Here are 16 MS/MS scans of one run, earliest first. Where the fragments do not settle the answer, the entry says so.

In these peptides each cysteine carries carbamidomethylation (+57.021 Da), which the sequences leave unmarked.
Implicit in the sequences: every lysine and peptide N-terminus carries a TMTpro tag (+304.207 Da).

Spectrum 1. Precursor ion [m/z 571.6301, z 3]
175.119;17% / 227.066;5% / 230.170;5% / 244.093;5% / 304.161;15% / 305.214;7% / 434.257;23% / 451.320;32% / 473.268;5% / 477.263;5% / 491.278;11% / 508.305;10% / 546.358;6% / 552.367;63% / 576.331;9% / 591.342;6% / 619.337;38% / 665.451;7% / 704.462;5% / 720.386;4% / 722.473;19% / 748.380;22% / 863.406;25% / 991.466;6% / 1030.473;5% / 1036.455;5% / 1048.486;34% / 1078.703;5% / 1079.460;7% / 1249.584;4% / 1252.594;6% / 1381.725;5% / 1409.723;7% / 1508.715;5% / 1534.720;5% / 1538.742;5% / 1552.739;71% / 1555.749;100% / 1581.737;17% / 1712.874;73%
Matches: not identified

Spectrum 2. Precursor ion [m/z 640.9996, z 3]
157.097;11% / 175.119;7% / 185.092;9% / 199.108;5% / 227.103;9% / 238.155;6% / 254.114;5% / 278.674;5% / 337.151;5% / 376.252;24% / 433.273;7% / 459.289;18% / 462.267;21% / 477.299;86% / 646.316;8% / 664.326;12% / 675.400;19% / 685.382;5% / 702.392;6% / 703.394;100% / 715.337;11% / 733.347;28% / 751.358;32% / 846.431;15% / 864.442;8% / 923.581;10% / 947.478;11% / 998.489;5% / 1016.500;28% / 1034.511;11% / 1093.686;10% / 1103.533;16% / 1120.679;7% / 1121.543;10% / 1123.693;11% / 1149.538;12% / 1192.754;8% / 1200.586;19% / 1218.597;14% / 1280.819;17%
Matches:
1) ATPEPSSTLS[-18.0106]SDTVSR (unlikely)
2) ATPEPSST[-18.0106]LSSDTVSR (unlikely)
3) ATPEPSSTLSS[-18.0106]DTVSR (unlikely)
4) ATPEPSSTLSSD[-18.0106]TVSR (unlikely)
Protein's organism: Rattus norvegicus
Fragment annotation under the best match: 703.394 is b4+; 477.299 is b2+; 1016.500 is y10-H2O+; 733.347 is y7+; 376.252 is b1+; 462.267 is y4+; 675.400 is a4+; 1200.586 is y12-H2O+; 459.289 is b2-H2O+; 1103.533 is y11-H2O+; 846.431 is y8+; 1218.597 is y12+; 664.326 is y6+; 715.337 is y7-H2O+; 1034.511 is y10+; 157.097 is int PS-CO; 947.478 is y9+; 1121.543 is y11+; 185.092 is int PS; 227.103 is int PE; 646.316 is y6-H2O+; 175.119 is y1+; 685.382 is b4-H2O+; 199.108 is int TP

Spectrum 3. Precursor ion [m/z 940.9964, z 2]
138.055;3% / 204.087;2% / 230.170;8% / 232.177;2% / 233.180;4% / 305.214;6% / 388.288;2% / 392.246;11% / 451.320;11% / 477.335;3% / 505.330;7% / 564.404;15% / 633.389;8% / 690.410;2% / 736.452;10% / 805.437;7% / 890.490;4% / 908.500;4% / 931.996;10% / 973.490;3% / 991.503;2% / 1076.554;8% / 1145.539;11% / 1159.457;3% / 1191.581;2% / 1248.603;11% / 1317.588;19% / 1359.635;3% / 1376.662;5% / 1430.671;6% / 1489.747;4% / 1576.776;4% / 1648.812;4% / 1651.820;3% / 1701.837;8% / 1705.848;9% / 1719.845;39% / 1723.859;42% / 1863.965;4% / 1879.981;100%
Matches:
1) SIQGDGEGD[-18.0106]GDLK (possible)
2) SIQGDGE[-18.0106]GDGDLK (unlikely)
Protein's organism: Rattus norvegicus
Fragment annotation under the best match: 1317.588 is b11+; 564.404 is y2+; 392.246 is b1+; 451.320 is y1+; 1145.539 is b9+; 1248.603 is y10+; 736.452 is y4+; 931.996 is precursor-H2O++; 633.389 is b3+; 1076.554 is y8+; 505.330 is b2+; 805.437 is b5+; 305.214 is tag ion; 1430.671 is b12+; 1376.662 is y11+; 1489.747 is y12+; 890.490 is y6+; 973.490 is b7-H2O+; 1359.635 is y11-NH3+; 477.335 is a2+; 991.503 is b7+; 1191.581 is y9+; 690.410 is b4+

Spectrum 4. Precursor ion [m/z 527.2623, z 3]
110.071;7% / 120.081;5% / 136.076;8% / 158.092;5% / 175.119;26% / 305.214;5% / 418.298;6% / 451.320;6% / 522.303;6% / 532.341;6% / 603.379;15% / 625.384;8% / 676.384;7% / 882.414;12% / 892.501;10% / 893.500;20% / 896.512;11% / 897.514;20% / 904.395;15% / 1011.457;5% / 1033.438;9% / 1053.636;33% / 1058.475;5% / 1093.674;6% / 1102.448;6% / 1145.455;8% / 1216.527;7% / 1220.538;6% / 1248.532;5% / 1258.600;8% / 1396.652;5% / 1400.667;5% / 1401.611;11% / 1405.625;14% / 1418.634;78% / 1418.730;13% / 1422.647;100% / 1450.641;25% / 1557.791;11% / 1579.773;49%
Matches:
1) IEEACEIYAR with a sodium ion in place of a proton (+21.982 Da); the site is not settled (possible)
Fragment annotation: 1579.773 is precursor+; 175.119 is y1+; 882.414 is y7+; 1033.438 is y8+; 136.076 is immonium Y; 1145.455 is y9-NH3+; 522.303 is y4+; 418.298 is b1+; 305.214 is tag ion; 1058.475 is b6+; 158.092 is y1-NH3+

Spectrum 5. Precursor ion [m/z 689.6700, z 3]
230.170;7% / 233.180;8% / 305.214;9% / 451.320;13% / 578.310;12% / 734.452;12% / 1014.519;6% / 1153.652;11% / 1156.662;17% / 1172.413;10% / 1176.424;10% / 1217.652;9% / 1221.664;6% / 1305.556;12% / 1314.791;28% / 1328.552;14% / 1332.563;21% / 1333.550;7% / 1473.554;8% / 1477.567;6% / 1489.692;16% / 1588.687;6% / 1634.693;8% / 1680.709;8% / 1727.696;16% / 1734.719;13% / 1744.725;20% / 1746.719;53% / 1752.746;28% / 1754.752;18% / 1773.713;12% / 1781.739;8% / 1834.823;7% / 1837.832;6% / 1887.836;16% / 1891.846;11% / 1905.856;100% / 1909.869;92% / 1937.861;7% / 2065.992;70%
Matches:
1) SADCSVEEEPWK with a sodium ion in place of a proton (+21.982 Da) (unlocalised) (possible)
Fragment annotation: 1489.692 is y9+; 451.320 is y1+; 578.310 is b3+; 734.452 is y3+; 1305.556 is a9+; 305.214 is tag ion; 1333.550 is b9+; 1014.519 is y5+

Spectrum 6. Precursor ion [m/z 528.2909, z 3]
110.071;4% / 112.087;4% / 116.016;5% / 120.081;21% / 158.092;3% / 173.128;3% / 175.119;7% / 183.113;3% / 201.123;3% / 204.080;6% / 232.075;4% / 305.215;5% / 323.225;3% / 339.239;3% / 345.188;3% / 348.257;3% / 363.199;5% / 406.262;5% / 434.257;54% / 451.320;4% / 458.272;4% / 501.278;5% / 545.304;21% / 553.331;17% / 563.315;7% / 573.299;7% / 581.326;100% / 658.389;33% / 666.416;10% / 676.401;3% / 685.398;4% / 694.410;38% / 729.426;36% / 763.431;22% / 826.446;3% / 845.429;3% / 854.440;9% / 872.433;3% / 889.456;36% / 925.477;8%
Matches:
1) EFICALS[-18.0106]ITSR (unlikely)
2) EFICALSIT[-18.0106]SR (unlikely)
3) EFICALSITS[-18.0106]R (unlikely)
Protein's organism: Rattus norvegicus
Fragment annotation under the best match: 581.326 is b2+; 434.257 is b1+; 694.410 is b3+; 729.426 is y7+; 889.456 is y8+; 658.389 is y6+; 545.304 is y5+; 120.081 is immonium F; 553.331 is a2+; 666.416 is a3+; 854.440 is b4+; 925.477 is b5+; 563.315 is b2-H2O+; 175.119 is y1+; 204.080 is int CA-CO; 363.199 is y3+; 406.262 is a1+; 305.215 is tag ion; 458.272 is y4-H2O+; 232.075 is int CA; 112.087 is immonium R-NH3; 183.113 is int LS[-18.0106]; 826.446 is a4+; 872.433 is y8-NH3+; 158.092 is y1-NH3+; 345.188 is y3-H2O+; 676.401 is b3-H2O+

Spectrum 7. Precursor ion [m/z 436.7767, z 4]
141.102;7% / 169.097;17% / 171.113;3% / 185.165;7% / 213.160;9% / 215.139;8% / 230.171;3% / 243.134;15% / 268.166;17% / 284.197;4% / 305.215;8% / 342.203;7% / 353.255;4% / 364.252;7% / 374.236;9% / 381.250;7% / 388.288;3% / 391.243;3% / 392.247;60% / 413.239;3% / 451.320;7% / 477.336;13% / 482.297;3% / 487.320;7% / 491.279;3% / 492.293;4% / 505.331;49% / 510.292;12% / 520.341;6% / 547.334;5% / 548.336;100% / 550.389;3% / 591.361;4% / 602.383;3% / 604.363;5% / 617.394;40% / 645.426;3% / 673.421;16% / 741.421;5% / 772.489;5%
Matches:
1) SIPAVLEIPS[-18.0106]K (probable)
Calculated mass: 1743.0792 Da
Precursor mass error: -0.8 ppm
Fragment annotation: 392.247 is b1+; 505.331 is b2+; 617.394 is y3+; 268.166 is int PAV; 169.097 is int PA; 673.421 is b4+; 243.134 is int LE; 477.336 is a2+; 510.292 is int PAVLE; 213.160 is int VL; 215.139 is int LE-CO; 305.215 is tag ion; 185.165 is int VL-CO; 487.320 is b2-H2O+; 141.102 is int PA-CO; 364.252 is a1+; 451.320 is y1+; 381.250 is int IPAV; 342.203 is int VLE; 520.341 is y2+; 772.489 is b5+; 284.197 is int AVL; 413.239 is int AVLE; 171.113 is int AV; 645.426 is a4+; 602.383 is b3+

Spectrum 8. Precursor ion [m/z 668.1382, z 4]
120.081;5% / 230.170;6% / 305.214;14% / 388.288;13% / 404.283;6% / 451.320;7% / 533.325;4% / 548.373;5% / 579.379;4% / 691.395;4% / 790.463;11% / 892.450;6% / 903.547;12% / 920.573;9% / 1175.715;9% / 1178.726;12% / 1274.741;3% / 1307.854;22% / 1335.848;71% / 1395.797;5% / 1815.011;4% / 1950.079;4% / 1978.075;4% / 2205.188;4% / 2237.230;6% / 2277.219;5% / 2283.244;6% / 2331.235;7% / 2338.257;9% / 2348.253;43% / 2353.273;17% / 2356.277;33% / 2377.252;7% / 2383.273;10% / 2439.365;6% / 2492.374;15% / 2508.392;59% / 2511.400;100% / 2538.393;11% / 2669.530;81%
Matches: not identified

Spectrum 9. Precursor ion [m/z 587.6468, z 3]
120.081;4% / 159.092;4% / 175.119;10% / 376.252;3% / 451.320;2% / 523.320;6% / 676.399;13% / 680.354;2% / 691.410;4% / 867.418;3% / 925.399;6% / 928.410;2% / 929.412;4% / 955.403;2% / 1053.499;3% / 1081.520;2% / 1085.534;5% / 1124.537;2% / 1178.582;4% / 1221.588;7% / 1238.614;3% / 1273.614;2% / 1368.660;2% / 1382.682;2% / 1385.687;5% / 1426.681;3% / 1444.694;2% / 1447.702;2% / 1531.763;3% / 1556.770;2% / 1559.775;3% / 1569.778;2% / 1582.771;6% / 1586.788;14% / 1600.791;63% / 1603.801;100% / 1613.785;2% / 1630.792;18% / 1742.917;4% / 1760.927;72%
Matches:
1) AFPAWADTSILSR + a sodium ion in place of a proton (+21.982 Da) (site open) (probable)
Protein's organism: Rattus norvegicus
Fragment annotation: 1760.927 is precursor+; 676.399 is y6+; 175.119 is y1+; 1221.588 is y11-NH3+; 523.320 is b2+; 1085.534 is b7+; 1385.687 is y12+; 159.092 is immonium W; 691.410 is b4+; 120.081 is immonium F; 867.418 is y8-NH3+; 1238.614 is y11+; 1053.499 is y9-NH3+; 376.252 is b1+; 1273.614 is b9+; 1368.660 is y12-NH3+; 1124.537 is y10-NH3+

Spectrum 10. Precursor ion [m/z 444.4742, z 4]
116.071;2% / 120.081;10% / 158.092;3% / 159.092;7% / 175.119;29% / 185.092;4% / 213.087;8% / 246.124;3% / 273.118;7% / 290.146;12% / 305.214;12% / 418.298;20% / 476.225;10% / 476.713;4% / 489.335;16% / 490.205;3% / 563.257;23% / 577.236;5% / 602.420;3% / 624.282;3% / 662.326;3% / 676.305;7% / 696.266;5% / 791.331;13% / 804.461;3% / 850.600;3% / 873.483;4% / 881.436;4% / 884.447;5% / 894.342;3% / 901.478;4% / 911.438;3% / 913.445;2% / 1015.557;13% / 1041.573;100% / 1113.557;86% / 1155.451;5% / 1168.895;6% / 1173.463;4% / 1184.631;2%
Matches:
1) LALFNPDVSWDR with a calcium ion in place of two protons (+37.947 Da) (unlocalised) (probable)
Fragment annotation: 1113.557 is b7+; 175.119 is y1+; 563.257 is y4+; 418.298 is b1+; 489.335 is b2+; 290.146 is y2+; 305.214 is tag ion; 120.081 is immonium F; 476.225 is y3+; 273.118 is y2-NH3+; 159.092 is immonium W; 1155.451 is y9-H2O+; 1173.463 is y9+; 602.420 is b3+; 158.092 is y1-NH3+; 894.342 is y7-H2O+; 662.326 is y5+

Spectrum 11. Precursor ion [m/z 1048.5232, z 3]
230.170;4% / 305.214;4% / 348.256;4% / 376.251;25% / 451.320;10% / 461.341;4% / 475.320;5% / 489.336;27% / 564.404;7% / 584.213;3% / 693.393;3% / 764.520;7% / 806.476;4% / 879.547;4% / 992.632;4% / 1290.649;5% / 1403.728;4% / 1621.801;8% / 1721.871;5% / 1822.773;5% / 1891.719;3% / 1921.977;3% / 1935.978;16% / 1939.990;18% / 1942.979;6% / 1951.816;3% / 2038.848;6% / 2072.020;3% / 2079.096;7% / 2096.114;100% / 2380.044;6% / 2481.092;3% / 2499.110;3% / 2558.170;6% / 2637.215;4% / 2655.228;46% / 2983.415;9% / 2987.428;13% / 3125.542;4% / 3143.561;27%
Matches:
1) AIPPGCGDEPEEEDESILDTVIK and a sodium ion in place of a proton (+21.982 Da), position not fixed by the fragments (probable)
Protein's organism: Rattus norvegicus
Fragment annotation: 2655.228 is y21+; 3143.561 is precursor+; 489.336 is b2+; 376.251 is b1+; 451.320 is y1+; 564.404 is y2+; 764.520 is y4+; 1942.979 is y14+; 2558.170 is y20+; 2380.044 is b19+; 2038.848 is b16+; 1822.773 is b14+; 2637.215 is y21-H2O+; 348.256 is a1+; 879.547 is y5+; 305.214 is tag ion; 992.632 is y6+; 461.341 is a2+; 2072.020 is y15+; 584.213 is int PPGCGD; 1951.816 is b15+; 2481.092 is b20+

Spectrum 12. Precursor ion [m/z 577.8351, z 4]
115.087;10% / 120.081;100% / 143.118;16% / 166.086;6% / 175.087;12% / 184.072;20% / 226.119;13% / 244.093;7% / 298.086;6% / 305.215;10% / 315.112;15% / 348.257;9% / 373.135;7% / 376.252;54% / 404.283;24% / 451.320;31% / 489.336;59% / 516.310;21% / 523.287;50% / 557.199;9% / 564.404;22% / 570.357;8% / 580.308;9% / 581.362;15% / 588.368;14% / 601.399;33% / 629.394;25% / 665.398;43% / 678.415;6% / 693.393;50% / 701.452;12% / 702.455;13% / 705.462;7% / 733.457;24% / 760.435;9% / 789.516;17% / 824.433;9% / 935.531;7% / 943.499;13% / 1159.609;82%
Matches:
1) ALPFW[+15.9949]NEEIVPQIK (probable)
Calculated mass: 2307.3124 Da
Precursor mass error: -0.5 ppm
Protein's organism: Rattus norvegicus
Fragment annotation: 120.081 is immonium F; 489.336 is b2+; 376.252 is b1+; 451.320 is y1+; 733.457 is b4+; 564.404 is y2+; 789.516 is y4+; 305.215 is tag ion; 348.257 is a1+; 705.462 is a4+; 373.135 is int NEE; 935.531 is b5+

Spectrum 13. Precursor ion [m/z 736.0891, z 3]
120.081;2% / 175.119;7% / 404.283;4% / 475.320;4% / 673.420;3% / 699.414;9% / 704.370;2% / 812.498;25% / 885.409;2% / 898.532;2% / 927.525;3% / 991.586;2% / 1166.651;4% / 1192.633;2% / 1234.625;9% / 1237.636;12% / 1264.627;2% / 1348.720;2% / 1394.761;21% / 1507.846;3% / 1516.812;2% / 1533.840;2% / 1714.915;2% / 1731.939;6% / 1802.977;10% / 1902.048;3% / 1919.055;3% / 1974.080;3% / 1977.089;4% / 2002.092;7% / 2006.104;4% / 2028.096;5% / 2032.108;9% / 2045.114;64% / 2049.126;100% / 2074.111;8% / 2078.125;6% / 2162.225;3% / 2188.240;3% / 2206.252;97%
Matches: no reliable match

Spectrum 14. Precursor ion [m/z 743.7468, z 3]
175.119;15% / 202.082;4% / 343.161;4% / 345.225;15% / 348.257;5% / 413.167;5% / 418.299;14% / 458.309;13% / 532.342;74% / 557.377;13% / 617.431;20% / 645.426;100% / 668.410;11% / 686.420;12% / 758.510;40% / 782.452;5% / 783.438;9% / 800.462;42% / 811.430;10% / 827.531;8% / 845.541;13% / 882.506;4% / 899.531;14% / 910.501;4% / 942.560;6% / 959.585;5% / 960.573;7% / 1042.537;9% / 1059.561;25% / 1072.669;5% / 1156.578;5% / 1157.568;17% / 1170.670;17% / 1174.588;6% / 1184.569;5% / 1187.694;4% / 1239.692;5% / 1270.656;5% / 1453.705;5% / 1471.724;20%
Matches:
1) LNIISN[-17.0265]LDCVNEVIGIR (possible)
Fragment annotation: 645.426 is b3+; 532.342 is b2+; 800.462 is y7+; 758.510 is b4+; 1059.561 is y9+; 1471.724 is y13+; 617.431 is a3+; 1170.670 is b8+; 1157.568 is y10-NH3+; 345.225 is y3+; 175.119 is y1+; 899.531 is y8+; 418.299 is b1+; 845.541 is b5+; 458.309 is y4+; 557.377 is y5+; 686.420 is y6+; 668.410 is y6-H2O+; 1042.537 is y9-NH3+; 783.438 is y7-NH3+; 827.531 is b5-H2O+; 1174.588 is y10+; 942.560 is b6+; 1453.705 is y13-H2O+; 782.452 is y7-H2O+; 413.167 is int SN[-17.0265]LD; 1270.656 is y11-NH3+; 1156.578 is y10-H2O+; 343.161 is int VNE; 882.506 is y8-NH3+

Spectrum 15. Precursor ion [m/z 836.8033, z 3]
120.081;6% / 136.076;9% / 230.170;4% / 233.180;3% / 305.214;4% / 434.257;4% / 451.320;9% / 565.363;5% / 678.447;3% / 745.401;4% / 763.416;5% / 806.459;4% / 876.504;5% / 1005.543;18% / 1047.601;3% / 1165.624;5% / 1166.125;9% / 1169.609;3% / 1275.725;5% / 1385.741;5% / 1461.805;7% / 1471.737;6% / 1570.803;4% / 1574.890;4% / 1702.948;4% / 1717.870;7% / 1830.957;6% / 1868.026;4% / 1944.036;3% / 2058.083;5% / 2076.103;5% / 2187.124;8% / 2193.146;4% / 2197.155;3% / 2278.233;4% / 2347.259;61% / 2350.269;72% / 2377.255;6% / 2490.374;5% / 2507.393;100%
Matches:
1) ETTGIQIWSEVFLINK with a sodium ion in place of a proton (+21.982 Da) (unlocalised) (probable)
Fragment annotation: 451.320 is y1+; 1461.805 is y9+; 1717.870 is b12+; 1830.957 is b13+; 120.081 is immonium F; 1471.737 is b10+; 565.363 is y2+; 2058.083 is b15+; 1275.725 is y8+; 1570.803 is b11+; 305.214 is tag ion; 1702.948 is y11+; 434.257 is b1+; 1574.890 is y10+; 806.459 is b5+; 1944.036 is b14+; 1047.601 is b7+; 678.447 is y3+

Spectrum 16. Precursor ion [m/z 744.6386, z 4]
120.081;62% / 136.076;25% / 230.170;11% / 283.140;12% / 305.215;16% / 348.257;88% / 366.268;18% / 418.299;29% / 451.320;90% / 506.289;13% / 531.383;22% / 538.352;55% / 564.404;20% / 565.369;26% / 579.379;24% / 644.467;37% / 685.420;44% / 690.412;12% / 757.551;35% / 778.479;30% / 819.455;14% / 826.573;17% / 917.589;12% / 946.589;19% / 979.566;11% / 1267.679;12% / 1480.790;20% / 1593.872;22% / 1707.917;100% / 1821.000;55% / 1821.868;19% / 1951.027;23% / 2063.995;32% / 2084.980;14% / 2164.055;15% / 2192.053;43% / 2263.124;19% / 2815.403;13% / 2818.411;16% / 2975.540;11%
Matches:
1) LFVGGLSFDTNEQALEQVFSK with a calcium ion in place of two protons (+37.947 Da); the site is not settled (probable)
Protein's organism: Rattus norvegicus
Fragment annotation: 451.320 is y1+; 120.081 is immonium F; 538.352 is y2+; 685.420 is y3+; 2192.053 is b17+; 2063.995 is b16+; 778.479 is b5+; 418.299 is b1+; 565.369 is b2+; 1821.868 is b14+; 305.215 is tag ion; 2164.055 is a17+; 2084.980 is y15+; 2975.540 is precursor+

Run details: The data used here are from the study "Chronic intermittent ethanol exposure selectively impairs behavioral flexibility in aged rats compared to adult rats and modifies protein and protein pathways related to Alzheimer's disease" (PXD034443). Source organism: Rattus norvegicus. Experimental condition: material: hippocampus; time: aged (70 weeks old at start); tmt mix: ethanol gavage and water gavage rats; fraction: 13. Enzyme used for proteolysis: trypsin. The instrument in this experiment was Q Exactive HF.